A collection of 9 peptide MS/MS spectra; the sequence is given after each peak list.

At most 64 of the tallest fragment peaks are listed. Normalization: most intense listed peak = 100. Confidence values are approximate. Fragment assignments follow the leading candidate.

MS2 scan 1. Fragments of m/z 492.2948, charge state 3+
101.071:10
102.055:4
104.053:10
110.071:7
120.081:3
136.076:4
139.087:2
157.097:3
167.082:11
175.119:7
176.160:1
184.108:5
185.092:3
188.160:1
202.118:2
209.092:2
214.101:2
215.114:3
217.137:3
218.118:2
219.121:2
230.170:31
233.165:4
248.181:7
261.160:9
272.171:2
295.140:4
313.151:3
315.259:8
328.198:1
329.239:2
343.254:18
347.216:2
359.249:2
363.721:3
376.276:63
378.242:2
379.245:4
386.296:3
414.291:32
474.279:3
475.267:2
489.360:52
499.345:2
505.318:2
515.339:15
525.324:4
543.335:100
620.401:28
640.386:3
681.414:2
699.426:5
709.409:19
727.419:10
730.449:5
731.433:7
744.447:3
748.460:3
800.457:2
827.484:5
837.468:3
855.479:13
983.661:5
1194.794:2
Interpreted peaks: y1+ = 376.276; y2+ = 489.360; y3+ = 620.401; y4+ = 748.460; b1+ = 343.254; b2+ = 414.291; b3+ = 543.335; b4+ = 640.386; b5+ = 727.419; b6+ = 855.479; y1-NH3+ = 359.249; y4-H2O+ = 730.449; y4-NH3+ = 731.433; b3-H2O+ = 525.324; b5-H2O+ = 709.409; b6-H2O+ = 837.468; a1+ = 315.259; a2+ = 386.296; a3+ = 515.339; a5+ = 699.426; a6+ = 827.484; internal-PS-CO = 157.097; internal-PS-H2O = 167.082; internal-PS = 185.092; internal-PSQ-H2O = 295.140; internal-PSQ = 313.151; immonium Q = 101.071; immonium E = 102.055; immonium M = 104.053; whole tag = 230.170
Rank 1: [TMT6plex]-LAEPSQMLK[TMT6plex] (prob. 0.99)
Modifications: a TMT 6/10/11-plex tag on the N-terminus and a TMT 6/10/11-plex tag on K9
Monoisotopic mass: 1473.8631 Da
Taxon: Homo sapiens
Measured neutral mass: 1473.863 Da

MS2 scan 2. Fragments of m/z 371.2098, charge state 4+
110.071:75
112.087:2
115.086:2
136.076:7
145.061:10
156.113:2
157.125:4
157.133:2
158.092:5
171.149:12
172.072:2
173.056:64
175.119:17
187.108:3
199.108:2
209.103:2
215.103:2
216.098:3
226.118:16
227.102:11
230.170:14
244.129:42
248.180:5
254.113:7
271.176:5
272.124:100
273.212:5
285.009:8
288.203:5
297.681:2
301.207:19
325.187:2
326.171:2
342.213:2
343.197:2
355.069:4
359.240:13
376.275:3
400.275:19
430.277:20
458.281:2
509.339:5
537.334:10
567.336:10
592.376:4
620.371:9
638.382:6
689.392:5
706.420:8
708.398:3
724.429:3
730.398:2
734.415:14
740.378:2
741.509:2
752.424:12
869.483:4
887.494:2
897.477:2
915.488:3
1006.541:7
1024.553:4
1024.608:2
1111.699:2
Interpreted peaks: y1+ = 175.119; y2+ = 288.203; y3+ = 359.240; y4+ = 430.277; y5+ = 567.336; y6+ = 730.398; b1+ = 301.207; b2+ = 400.275; b3+ = 537.334; b4+ = 638.382; b5+ = 752.424; b6+ = 915.488; y1-NH3+ = 158.092; y2-NH3+ = 271.176; y3-NH3+ = 342.213; b4-H2O+ = 620.371; b5-H2O+ = 734.415; b6-H2O+ = 897.477; a1+ = 273.212; a3+ = 509.339; a5+ = 724.429; a6+ = 887.494; internal-HA = 209.103; internal-TN = 216.098; immonium H = 110.071; immonium R-NH3 = 112.087; immonium Y = 136.076; whole tag = 230.170
Rank 1: [TMT6plex]-AVHTNYHAALR (prob. 0.99)
Modifications: a TMT 6/10/11-plex tag on the N-terminus
Monoisotopic mass: 1480.8102 Da
Taxon: Homo sapiens
Measured neutral mass: 1480.810 Da

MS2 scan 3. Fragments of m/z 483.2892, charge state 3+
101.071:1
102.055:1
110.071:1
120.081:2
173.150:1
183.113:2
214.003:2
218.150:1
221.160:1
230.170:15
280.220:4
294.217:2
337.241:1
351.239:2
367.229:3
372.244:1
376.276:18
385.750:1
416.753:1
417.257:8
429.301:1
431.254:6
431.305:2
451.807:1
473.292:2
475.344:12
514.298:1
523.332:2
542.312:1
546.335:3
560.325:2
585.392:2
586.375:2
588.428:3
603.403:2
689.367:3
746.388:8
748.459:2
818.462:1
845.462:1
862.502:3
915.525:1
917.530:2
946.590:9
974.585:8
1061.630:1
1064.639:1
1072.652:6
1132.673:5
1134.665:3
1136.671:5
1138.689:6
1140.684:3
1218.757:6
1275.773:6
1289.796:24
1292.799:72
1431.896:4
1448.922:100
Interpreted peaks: y1+ = 376.276; y2+ = 475.344; y3+ = 603.403; b2+ = 372.244; b3+ = 473.292; b4+ = 560.325; b5+ = 689.367; b6+ = 746.388; b7+ = 845.462; y3-H2O+ = 585.392; y3-NH3+ = 586.375; b4-H2O+ = 542.312; immonium Q = 101.071; immonium E = 102.055; whole tag = 230.170
Rank 1: [TMT6plex]-AATSEGVQVK[TMT6plex] (prob. 0.90)
Modifications: a TMT 6/10/11-plex tag on the N-terminus and a TMT 6/10/11-plex tag on K10
Monoisotopic mass: 1446.8448 Da
Taxon: Homo sapiens
Measured neutral mass: 1446.846 Da

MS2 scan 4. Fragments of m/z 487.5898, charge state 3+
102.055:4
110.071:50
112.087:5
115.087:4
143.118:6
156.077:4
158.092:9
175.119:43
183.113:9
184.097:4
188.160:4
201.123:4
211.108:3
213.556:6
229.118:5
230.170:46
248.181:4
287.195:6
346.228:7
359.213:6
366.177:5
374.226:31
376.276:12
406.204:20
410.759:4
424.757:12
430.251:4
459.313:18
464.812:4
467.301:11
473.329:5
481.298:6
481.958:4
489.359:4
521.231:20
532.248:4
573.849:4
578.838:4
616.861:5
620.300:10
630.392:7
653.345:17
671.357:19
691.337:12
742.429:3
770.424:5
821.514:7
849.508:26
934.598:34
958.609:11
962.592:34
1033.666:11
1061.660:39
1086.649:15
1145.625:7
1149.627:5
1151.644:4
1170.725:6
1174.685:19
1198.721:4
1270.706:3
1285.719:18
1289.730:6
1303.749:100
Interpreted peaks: y1+ = 175.119; y4+ = 406.204; y5+ = 521.231; y6+ = 620.300; y7+ = 691.337; b1+ = 359.213; b2+ = 430.251; b5+ = 671.357; b6+ = 770.424; y1-NH3+ = 158.092; b5-H2O+ = 653.345; a6+ = 742.429; immonium E = 102.055; immonium R-NH3 = 112.087; whole tag = 230.170
Rank 1: [TMT6plex]-EAGPSVAVDSSGR (prob. 0.99)
Modifications: a TMT 6/10/11-plex tag on the N-terminus
Monoisotopic mass: 1459.7470 Da
Taxon: Homo sapiens
Measured neutral mass: 1459.748 Da

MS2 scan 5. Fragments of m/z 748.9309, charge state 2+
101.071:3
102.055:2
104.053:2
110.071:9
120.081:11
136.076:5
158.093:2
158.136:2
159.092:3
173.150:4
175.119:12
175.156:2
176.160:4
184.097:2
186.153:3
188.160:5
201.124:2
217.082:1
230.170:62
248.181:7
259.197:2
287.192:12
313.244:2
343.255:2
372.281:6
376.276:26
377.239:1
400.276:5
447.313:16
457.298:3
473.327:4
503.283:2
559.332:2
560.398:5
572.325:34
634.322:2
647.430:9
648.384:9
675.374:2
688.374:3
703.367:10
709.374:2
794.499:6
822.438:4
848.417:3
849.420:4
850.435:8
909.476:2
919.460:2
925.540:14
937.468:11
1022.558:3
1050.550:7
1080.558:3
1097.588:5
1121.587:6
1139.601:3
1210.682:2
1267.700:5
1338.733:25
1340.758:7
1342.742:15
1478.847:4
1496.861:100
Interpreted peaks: y1+ = 376.276; y2+ = 447.313; y3+ = 560.398; y4+ = 647.430; y5+ = 794.499; y6+ = 925.540; y8+ = 1097.588; y9+ = 1210.682; b1+ = 287.192; b2+ = 400.276; b3+ = 457.298; b4+ = 572.325; b5+ = 703.367; b6+ = 850.435; b7+ = 937.468; b8+ = 1050.550; b9+ = 1121.587; y7-H2O+ = 1022.558; y8-NH3+ = 1080.558; b7-H2O+ = 919.460; a1+ = 259.197; a2+ = 372.281; a5+ = 675.374; a6+ = 822.438; a7+ = 909.476; prec+ = 1496.861; immonium M = 104.053; immonium F = 120.081; whole tag = 230.170
Rank 1: [TMT6plex]-GLGDMFSLAK[TMT6plex] (prob. 0.99)
Modifications: a TMT 6/10/11-plex tag on the N-terminus and a TMT 6/10/11-plex tag on K10
Monoisotopic mass: 1495.8474 Da
Taxon: Homo sapiens
Measured neutral mass: 1495.847 Da

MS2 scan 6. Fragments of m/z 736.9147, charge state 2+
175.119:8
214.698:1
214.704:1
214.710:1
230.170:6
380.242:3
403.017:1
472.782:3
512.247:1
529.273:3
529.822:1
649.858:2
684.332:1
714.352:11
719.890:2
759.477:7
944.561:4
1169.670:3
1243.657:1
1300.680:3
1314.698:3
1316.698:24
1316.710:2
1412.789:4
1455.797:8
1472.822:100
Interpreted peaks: y1+ = 175.119; y4+ = 529.273; y6+ = 714.352; b3+ = 759.477; b5+ = 944.561; b5++ = 472.782; b7+ = 1169.670; b8++ = 649.858; y4-NH3+ = 512.247; prec+ = 1472.822; whole tag = 230.170
Rank 1: [TMT6plex]-GK[TMT6plex]DANPQER (prob. 0.98)
Modifications: a TMT 6/10/11-plex tag on the N-terminus and a TMT 6/10/11-plex tag on K2
Monoisotopic mass: 1471.8149 Da
Taxon: Homo sapiens
Measured neutral mass: 1471.815 Da

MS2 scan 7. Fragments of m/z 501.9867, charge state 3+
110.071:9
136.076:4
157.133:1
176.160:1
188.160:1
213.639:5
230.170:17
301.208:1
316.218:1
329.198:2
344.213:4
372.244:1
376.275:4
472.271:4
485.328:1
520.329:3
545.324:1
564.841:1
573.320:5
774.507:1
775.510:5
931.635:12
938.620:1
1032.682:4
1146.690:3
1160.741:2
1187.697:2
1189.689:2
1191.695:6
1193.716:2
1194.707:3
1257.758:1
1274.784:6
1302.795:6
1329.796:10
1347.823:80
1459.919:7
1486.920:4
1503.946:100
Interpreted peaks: y1+ = 376.275; y4+ = 931.635; y5+ = 1032.682; y6+ = 1160.741; b1+ = 344.213; b2+ = 472.271; b3+ = 573.320; b6++ = 564.841; a1+ = 316.218; a3+ = 545.324; prec+ = 1503.946; whole tag = 230.170
Rank 1: [TMT6plex]-NQTPTK[TMT6plex]K[TMT6plex] (prob. 0.90)
Modifications: a TMT 6/10/11-plex tag on the N-terminus, a TMT 6/10/11-plex tag on K6 and a TMT 6/10/11-plex tag on K7
Monoisotopic mass: 1502.9389 Da
Taxon: Homo sapiens
Measured neutral mass: 1502.938 Da

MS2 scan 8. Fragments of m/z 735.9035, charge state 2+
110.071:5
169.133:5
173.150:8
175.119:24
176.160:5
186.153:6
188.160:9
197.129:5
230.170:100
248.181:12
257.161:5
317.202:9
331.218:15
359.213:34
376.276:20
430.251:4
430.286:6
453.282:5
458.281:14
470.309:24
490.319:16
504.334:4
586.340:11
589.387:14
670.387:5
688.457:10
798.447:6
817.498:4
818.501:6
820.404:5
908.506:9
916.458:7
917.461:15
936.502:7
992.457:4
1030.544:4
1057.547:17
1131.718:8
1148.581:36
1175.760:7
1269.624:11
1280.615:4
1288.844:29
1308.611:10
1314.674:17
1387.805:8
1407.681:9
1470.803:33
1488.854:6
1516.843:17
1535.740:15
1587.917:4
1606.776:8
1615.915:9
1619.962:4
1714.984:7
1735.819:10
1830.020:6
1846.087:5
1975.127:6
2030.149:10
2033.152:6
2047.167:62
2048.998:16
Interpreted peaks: y1+ = 376.276; y2+ = 504.334; b1+ = 359.213; b2+ = 430.251; b5+ = 820.404; a1+ = 331.218; prec+ = 1470.803; whole tag = 230.170
Rank 1: [TMT6plex]-EAFNEFQK[TMT6plex] (prob. 0.90)
Modifications: a TMT 6/10/11-plex tag on the N-terminus and a TMT 6/10/11-plex tag on K8
Monoisotopic mass: 1469.7920 Da
Taxon: Homo sapiens
Measured neutral mass: 1469.792 Da

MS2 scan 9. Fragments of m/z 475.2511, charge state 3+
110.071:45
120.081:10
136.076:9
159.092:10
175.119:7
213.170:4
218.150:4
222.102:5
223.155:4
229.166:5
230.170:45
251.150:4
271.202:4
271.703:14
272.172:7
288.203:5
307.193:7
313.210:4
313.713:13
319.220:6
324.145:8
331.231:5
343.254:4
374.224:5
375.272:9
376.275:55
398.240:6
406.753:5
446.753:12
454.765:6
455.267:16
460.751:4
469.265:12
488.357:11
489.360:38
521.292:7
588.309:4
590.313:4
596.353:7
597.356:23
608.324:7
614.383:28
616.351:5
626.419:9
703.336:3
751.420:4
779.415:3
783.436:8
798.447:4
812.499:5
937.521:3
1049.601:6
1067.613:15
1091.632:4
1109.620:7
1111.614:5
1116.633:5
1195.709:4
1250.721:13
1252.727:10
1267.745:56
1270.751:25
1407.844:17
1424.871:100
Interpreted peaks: y1+ = 175.119; y2+ = 288.203; y5+ = 588.309; y6+ = 703.336; b2+ = 374.224; b3+ = 521.292; b4+ = 608.324; b4-H2O+ = 590.313; immonium F = 120.081; whole tag = 230.170
Rank 1: [TMT6plex]-SGFSLDNGELR (prob. 0.90)
Modifications: a TMT 6/10/11-plex tag on the N-terminus
Monoisotopic mass: 1422.7306 Da
Taxon: Homo sapiens
Measured neutral mass: 1422.731 Da

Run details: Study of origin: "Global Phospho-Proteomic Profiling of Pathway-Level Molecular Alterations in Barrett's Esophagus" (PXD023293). Origin (species): Homo sapiens. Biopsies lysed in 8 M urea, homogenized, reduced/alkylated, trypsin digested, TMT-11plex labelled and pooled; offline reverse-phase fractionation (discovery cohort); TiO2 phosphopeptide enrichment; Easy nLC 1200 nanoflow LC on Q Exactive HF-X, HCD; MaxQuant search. The protein sample was treated with trypsin for digestion. Data were collected on Q Exactive HF-X. Fragments with a clear isotope pattern were recalculated as singly charged ions.